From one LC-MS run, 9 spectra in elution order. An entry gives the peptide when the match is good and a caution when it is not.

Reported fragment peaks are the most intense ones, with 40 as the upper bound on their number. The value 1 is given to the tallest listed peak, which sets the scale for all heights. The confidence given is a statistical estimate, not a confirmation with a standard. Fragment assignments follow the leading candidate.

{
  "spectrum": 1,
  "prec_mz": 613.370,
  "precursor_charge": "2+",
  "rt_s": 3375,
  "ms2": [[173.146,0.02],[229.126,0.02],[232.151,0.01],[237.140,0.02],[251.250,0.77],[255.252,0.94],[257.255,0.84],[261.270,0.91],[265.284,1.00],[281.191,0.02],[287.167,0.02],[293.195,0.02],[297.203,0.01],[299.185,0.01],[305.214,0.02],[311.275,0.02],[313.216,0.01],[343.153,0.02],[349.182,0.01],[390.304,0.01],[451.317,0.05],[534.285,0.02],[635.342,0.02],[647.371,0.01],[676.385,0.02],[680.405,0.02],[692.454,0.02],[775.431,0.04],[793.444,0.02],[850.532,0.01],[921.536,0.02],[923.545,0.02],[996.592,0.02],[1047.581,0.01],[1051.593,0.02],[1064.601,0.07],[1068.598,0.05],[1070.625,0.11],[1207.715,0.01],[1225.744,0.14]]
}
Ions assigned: no ion series assigned
Candidate: unidentified
Measured neutral mass: 1224.725 Da

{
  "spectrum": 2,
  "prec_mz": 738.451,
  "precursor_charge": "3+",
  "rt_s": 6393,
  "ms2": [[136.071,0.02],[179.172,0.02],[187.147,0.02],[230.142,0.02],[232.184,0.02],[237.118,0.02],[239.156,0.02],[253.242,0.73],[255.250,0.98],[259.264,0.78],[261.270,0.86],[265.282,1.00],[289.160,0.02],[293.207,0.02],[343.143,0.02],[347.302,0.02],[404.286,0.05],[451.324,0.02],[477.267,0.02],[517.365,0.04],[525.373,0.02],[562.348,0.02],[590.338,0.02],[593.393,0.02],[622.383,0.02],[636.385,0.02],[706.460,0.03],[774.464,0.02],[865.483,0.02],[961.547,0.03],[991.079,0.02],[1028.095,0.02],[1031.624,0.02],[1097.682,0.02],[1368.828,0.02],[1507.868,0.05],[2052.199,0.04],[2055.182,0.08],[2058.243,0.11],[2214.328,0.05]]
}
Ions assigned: b9 at 1507.868; b3 at 590.338; b5 at 774.464; a3 at 562.348; y7 at 1368.828; y3 at 593.393; b2 at 477.267; y1 at 451.324
Candidate: [TMTpro]-GDLALADK[TMTpro]DLAAK[TMTpro]
P(correct): 65%
Measured neutral mass: 2212.331 Da

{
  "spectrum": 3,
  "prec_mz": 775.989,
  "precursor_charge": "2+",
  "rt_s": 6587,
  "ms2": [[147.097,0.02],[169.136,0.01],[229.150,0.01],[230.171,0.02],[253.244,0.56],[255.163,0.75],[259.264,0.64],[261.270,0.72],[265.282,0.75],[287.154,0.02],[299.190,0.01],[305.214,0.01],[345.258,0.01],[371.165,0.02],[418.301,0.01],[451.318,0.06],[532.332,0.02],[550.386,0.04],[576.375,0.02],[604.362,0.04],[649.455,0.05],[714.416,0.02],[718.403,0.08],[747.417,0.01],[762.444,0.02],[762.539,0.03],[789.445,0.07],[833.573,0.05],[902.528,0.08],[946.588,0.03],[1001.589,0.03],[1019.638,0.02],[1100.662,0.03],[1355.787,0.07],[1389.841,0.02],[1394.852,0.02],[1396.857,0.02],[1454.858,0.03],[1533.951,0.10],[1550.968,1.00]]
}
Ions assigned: parent at 1550.968; b4 at 718.403; b6 at 902.528; b5 at 789.445; y1 at 451.318; y3 at 649.455; y5 at 833.573; y2 at 550.386; y4 at 762.539; b7 at 1001.589; b8 at 1100.662; b2 at 532.332; y7 at 1019.638; whole tag at 305.214; b1 at 418.301
Candidate: [TMTpro]-LNADAIVVK[TMTpro]
P(correct): 90%
Measured neutral mass: 1549.963 Da; Order not fixed by the main ion series: A3-D4

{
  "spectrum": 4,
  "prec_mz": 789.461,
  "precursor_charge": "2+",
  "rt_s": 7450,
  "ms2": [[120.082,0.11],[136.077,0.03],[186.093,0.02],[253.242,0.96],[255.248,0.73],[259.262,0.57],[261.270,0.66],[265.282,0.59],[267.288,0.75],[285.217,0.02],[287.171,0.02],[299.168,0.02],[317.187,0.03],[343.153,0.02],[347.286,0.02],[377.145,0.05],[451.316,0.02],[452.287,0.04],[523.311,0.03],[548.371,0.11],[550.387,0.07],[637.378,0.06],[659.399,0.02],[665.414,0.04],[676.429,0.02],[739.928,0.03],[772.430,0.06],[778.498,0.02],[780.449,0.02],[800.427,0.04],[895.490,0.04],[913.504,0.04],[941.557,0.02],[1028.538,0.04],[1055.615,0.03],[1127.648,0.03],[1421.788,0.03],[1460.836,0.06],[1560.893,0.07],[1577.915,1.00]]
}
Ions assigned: parent at 1577.915; Imm-F at 120.082; y2 at 550.387; a4 at 772.430; b7 at 1460.836; b4 at 800.427; y3 at 665.414; b1 at 452.287; b6 at 1028.538; b5-H2O at 895.490; b5 at 913.504; y6 at 1055.615; Imm-Y at 136.077; b2 at 523.311; y5 at 941.557; y4 at 778.498; parent-H2O^2 at 780.449
Candidate: [TMTpro]-FANYIDK[TMTpro]V
P(correct): 90%
Measured neutral mass: 1576.907 Da; Order not fixed by the main ion series: none

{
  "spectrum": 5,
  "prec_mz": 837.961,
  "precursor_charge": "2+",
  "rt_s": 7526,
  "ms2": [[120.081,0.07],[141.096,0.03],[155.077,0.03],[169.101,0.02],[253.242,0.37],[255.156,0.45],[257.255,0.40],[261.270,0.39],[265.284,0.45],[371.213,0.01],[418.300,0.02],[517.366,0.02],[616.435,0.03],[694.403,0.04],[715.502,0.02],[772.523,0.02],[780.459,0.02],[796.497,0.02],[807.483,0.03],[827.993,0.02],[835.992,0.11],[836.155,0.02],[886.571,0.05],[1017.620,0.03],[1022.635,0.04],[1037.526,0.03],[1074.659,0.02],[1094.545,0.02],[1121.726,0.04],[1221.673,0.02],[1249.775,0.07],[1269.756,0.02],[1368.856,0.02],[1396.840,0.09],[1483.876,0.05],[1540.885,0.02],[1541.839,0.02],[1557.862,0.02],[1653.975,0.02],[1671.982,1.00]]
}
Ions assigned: b6 at 886.571; b3 at 616.435; b5 at 772.523; b10 at 1269.756; b4 at 715.502; b2 at 517.366
Candidate: [TMTpro]-VIVVGNPANTNC[Carbamidomethyl]L
P(correct): 80%
Measured neutral mass: 1673.907 Da

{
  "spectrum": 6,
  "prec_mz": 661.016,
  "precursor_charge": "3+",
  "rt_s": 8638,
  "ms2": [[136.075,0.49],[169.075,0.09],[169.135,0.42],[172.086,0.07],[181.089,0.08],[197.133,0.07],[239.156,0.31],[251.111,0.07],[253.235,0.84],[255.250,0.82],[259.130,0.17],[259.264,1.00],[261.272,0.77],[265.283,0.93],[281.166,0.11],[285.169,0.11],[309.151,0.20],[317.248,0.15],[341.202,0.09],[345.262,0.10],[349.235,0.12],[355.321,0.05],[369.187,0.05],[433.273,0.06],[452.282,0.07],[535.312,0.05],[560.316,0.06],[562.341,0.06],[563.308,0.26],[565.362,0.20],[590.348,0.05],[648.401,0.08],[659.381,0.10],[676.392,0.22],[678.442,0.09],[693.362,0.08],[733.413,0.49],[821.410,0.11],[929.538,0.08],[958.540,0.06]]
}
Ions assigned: Imm-Y at 136.075; b5 at 733.413; b3 at 563.308; b4 at 676.392; b4-NH3 at 659.381; a4 at 648.401; b7 at 929.538; a3 at 535.312
Candidate: [TMTpro]-SNGLGPVMSGNTAYPVI
P(correct): 65%
Measured neutral mass: 1980.026 Da

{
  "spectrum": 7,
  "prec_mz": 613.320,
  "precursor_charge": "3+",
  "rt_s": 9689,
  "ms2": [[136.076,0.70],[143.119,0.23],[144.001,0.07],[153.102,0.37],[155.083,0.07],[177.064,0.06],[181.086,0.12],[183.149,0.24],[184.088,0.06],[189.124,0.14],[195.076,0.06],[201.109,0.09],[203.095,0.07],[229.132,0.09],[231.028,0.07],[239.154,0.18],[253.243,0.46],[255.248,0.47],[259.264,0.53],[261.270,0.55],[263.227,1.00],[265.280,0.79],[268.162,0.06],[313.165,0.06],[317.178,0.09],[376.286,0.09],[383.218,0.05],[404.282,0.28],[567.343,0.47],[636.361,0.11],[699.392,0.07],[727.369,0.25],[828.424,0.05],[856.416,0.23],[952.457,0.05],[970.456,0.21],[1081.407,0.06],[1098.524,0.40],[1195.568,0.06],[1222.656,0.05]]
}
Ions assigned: Imm-Y at 136.076; b2 at 567.343; b6 at 1098.524; b1 at 404.282; b3 at 727.369; b4 at 856.416; b5 at 970.456; y2 at 189.124; a1 at 376.286; internal PIG at 268.162; b7 at 1195.568; b5-H2O at 952.457; a4 at 828.424
Candidate: [TMTpro]-VYC[Carbamidomethyl]ENQPMLPIGL
P(correct): 99%
Measured neutral mass: 1836.938 Da; Order not fixed by the main ion series: M8-I11, G12-L13

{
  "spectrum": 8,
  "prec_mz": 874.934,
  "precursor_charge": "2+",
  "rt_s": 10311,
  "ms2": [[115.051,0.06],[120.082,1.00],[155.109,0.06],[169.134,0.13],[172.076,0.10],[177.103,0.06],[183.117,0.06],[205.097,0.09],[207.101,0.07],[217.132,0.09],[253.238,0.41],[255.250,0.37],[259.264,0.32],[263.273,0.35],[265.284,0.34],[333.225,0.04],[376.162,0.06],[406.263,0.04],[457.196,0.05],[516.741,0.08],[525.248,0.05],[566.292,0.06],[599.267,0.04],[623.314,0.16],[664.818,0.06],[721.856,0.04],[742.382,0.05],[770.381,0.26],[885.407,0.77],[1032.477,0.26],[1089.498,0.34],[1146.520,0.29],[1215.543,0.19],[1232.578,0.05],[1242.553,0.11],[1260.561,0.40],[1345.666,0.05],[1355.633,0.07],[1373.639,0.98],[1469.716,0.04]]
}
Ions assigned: Imm-F at 120.082; b10 at 1373.639; b5 at 885.407; b9 at 1260.561; b7 at 1089.498; b8 at 1146.520; b4 at 770.381; b6 at 1032.477; b3 at 623.314; b9-H2O at 1242.553; internal GF at 205.097; b10-H2O at 1355.633; internal GF-CO at 177.103; internal FGGN at 376.162; b2 at 566.292; internal GG at 115.051; a4 at 742.382; b1 at 406.263; b11-NH3 at 1469.716
Candidate: [TMTpro]-TC[Carbamidomethyl]GFDFGGNIIML
P(correct): 99%
Measured neutral mass: 1747.853 Da; Order not fixed by the main ion series: I11-L13

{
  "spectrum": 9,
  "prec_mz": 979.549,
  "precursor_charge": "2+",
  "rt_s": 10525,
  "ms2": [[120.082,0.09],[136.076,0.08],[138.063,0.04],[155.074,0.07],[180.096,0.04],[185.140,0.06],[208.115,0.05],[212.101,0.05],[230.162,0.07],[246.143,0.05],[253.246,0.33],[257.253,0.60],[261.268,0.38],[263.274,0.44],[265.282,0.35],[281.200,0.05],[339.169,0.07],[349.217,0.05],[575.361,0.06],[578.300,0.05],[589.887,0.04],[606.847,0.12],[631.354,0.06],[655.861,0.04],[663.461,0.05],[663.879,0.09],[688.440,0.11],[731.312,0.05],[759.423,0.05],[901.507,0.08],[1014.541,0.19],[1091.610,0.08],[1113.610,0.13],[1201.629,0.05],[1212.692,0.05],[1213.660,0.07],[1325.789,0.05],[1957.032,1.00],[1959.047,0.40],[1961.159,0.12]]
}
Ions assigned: b7 at 1014.541; b8 at 1113.610; b4 at 688.440; b9 at 1212.692; b10 at 1325.789
Candidate: [TMTpro]-AAQLPNDVVLQIMEL
P(correct): 60%
Alternative assignments: [TMTpro]-QRSQPGQLQSRAAAR (10%)
Measured neutral mass: 1957.083 Da

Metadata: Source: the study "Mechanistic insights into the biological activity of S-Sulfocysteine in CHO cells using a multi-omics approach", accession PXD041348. Organism(s): Cricetulus griseus. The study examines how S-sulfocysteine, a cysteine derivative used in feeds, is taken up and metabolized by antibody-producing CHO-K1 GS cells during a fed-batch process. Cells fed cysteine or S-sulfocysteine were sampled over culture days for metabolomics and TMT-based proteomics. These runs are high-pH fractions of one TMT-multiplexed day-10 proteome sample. Cell pellets lysed in RIPA, reduced/alkylated, on-bead trypsin digestion (KingFisher), TMTpro 16plex labeling, mixed, high-pH reversed-phase fractionation; nanoLC on Aurora C18 column with timsTOF Pro in DDA-PASEF positive mode. Sample details: run type: fraction series; strain: CHO-K1 GS; material: cells; extract: tryptic peptides, high pH reversed-phase fraction; fraction: fraction 3. Digestion protease: trypsin. Source instrument: timsTOF Pro.